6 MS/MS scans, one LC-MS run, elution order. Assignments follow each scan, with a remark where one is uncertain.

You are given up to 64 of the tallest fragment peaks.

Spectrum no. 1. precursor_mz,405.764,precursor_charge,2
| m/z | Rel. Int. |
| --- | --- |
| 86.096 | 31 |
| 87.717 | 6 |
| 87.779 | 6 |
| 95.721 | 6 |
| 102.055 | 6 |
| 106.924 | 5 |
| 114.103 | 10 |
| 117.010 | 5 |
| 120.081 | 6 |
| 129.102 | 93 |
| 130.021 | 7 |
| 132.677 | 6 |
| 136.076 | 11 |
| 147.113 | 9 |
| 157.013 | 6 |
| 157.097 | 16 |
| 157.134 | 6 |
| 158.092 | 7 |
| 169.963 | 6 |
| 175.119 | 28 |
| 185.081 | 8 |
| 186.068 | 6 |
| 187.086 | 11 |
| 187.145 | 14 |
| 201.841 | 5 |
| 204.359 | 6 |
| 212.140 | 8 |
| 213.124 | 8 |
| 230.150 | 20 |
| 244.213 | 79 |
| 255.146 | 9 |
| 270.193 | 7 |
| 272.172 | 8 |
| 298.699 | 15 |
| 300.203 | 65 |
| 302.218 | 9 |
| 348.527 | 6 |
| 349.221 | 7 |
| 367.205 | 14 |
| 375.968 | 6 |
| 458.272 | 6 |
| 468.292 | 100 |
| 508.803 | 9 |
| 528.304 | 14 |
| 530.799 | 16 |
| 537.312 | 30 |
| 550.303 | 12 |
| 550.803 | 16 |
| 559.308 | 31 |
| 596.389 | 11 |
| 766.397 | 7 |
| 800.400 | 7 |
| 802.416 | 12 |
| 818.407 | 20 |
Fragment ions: y1 +R 175.119, y2 +P 272.172, y4 +PV 468.292, y5 +K 596.389, y5^2 298.699, y6^2 +T 349.221, y1-NH3 158.092, y2-NH3 255.146, a2 187.145, imm(L/I) 86.096
Plausible peptides:
1) LTKPVPR, probability 90%
Bond coverage: 5 of 6 | Measured neutral mass: 809.513 Da | Residues the ladder does not order: P4-V5

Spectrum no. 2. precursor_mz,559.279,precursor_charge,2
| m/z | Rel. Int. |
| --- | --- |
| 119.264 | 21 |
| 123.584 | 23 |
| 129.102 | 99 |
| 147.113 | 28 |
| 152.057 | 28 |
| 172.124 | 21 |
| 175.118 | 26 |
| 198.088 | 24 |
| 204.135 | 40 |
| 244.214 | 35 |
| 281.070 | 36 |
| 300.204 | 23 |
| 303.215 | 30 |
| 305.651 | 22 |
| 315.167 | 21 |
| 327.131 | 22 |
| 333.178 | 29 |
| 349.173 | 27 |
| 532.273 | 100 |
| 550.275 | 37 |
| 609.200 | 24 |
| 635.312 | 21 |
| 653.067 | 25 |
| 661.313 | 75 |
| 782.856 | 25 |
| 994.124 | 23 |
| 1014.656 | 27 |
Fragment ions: y1 +K 147.113, y2 +G 204.135, y3 +E 333.178, y5 +AQ 532.273, y6 +E 661.313, y1-H2O 129.102, y3-H2O 315.167, b3-NH3 327.131, p-H2O^2 550.275
Plausible peptides:
1) QNTIEAQEGK, probability 95%
Bond coverage: 5 of 9 | Measured neutral mass: 1116.543 Da | Residues the ladder does not order: Q1-I4, A6-Q7

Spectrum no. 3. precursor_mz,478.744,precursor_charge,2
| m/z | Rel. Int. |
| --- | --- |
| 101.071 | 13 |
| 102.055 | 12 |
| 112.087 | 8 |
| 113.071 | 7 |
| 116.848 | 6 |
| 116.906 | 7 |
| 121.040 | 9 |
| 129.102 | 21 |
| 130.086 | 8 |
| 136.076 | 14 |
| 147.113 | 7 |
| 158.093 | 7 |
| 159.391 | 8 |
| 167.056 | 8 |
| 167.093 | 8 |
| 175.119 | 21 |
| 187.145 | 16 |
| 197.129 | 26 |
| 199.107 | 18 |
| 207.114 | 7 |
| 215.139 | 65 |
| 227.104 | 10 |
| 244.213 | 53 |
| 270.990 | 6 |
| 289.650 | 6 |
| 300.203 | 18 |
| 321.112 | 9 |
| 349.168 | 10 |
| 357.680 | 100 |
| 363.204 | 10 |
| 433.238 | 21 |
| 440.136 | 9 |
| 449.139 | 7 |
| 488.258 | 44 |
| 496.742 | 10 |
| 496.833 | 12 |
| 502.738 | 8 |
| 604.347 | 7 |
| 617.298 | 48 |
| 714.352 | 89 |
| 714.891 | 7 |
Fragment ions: y1 +R 175.119, y4 +NQA 488.258, y5 +E 617.298, y6 +P 714.352, y6^2 357.680, y1-NH3 158.093, y6-NH3^2 349.168, a1 102.055, a2 215.139, int(PE-CO) 199.107, int(PE) 227.104, imm(Q) 101.071, imm(R-NH3) 112.087
Plausible peptides:
1) ELPENQAR, probability 80%
Measured neutral mass: 955.473 Da

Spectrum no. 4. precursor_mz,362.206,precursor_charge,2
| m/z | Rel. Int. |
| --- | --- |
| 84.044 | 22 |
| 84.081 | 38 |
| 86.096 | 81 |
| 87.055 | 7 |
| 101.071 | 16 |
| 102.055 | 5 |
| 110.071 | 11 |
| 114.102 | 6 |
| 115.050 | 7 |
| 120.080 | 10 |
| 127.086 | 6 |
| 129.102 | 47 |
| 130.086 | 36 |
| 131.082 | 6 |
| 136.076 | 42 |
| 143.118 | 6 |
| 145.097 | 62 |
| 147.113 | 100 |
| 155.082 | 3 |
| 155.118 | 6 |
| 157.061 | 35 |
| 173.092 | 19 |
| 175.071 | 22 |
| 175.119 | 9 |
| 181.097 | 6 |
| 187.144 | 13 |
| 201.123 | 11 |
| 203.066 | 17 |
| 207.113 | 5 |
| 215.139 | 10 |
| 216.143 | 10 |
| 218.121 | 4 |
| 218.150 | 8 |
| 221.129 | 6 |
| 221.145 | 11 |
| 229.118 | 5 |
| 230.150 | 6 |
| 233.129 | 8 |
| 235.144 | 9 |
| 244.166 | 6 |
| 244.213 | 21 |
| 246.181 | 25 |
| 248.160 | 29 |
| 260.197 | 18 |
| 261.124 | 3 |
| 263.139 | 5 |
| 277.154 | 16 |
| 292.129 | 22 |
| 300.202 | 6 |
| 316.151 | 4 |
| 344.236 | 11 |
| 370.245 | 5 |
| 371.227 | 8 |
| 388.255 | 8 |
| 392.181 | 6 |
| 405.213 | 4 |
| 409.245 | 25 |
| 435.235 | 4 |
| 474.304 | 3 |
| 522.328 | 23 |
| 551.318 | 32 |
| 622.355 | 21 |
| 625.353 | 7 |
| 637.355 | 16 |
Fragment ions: y1 +K 147.113, y2 +V 246.181, y5 +AYA 551.318, y6 +A 622.355, b2 +TA 173.092, y1-H2O 129.102, y1-NH3 130.086, b2-H2O 155.082, a2 145.097, int(AYAV) 405.213, imm(K-NH3) 84.081, imm(Y) 136.076
Plausible peptides:
1) TAAYAVK, probability 35%
Measured neutral mass: 722.397 Da

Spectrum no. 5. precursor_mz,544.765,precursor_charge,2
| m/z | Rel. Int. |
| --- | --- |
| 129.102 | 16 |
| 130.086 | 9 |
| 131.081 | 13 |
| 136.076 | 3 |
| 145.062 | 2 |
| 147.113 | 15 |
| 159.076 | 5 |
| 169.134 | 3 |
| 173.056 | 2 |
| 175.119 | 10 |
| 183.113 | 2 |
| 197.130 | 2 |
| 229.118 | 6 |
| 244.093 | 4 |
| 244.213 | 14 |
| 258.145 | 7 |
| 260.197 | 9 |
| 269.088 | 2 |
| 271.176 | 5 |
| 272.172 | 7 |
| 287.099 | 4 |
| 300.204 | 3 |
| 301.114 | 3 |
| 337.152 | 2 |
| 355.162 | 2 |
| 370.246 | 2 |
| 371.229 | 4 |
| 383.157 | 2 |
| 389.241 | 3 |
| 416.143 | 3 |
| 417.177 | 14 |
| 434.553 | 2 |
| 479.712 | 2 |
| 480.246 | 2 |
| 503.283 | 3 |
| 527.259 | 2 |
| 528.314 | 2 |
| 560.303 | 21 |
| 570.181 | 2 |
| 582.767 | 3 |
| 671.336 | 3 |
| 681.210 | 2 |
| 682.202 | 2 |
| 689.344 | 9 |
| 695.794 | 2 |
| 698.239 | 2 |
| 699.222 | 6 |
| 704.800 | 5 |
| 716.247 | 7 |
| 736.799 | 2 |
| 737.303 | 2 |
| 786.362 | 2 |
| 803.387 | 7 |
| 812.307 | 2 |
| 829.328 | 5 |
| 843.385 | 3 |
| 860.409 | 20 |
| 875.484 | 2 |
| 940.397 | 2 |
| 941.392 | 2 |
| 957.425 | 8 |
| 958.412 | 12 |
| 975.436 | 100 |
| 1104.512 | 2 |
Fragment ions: y1 +R 175.119, y7 803.387, y8 +G 860.409, y9 +D 975.436, b2 +ID 229.118, y2-NH3 271.176, y6-NH3 671.336, y7-NH3 786.362, y8-NH3 843.385, y9-H2O 957.425, y9-NH3 958.412, y9-NH3^2 479.712, b4-H2O 383.157, a3 258.145, int(DG-CO) 145.062, int(DG) 173.056
Plausible peptides:
1) IDGDLDDGLR, probability 80%
Measured neutral mass: 1087.515 Da

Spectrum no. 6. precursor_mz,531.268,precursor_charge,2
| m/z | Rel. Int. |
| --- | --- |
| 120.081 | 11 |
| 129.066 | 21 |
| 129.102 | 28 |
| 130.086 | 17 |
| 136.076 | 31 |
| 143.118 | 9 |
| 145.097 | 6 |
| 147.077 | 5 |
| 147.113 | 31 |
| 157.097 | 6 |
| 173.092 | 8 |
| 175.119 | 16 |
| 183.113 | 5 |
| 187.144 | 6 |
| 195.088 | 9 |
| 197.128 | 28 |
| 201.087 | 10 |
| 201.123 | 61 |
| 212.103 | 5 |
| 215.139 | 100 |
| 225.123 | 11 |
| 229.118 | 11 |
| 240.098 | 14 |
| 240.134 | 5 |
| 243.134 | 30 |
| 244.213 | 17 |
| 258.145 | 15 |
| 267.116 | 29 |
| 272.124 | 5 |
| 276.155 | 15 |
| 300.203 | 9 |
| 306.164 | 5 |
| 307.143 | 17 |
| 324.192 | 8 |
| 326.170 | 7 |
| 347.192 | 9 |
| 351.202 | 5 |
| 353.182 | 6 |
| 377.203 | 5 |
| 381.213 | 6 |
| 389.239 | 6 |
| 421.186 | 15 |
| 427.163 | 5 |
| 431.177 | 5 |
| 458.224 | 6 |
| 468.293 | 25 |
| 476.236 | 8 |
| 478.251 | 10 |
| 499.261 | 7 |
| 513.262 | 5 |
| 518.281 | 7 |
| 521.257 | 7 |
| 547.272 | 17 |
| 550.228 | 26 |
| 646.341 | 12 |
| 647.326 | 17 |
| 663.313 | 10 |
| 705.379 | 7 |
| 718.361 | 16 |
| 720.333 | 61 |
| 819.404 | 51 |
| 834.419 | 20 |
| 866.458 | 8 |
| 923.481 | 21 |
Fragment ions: y1 +K 147.113, y2 +C(cam) 307.143, y3 +N 421.186, y4 +E 550.228, y5 +I 663.313, y6 +G 720.333, y7 +V 819.404, b2 +EI 243.134, y1-H2O 129.102, y1-NH3 130.086, b2-H2O 225.123, b3-H2O 324.192, b4-H2O 381.213, a2 215.139
Plausible peptides:
1) EIVGIENC(cam)K, probability 99%
Bond coverage: 7 of 8 | Measured neutral mass: 1060.521 Da | Residues the ladder does not order: E1-I2

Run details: Biological source: Entamoeba histolytica HM-1:IMSS. Experimental condition: strain: HM-1:IMSS; material: trophozoites; genotype: empty vector (pEhEx-HA mock); treatment: DSP crosslinking; medium: BIS medium; extract: anti-HA co-immunoprecipitation eluate. The digest was prepared with trypsin. Instrument = Orbitrap Fusion Lumos.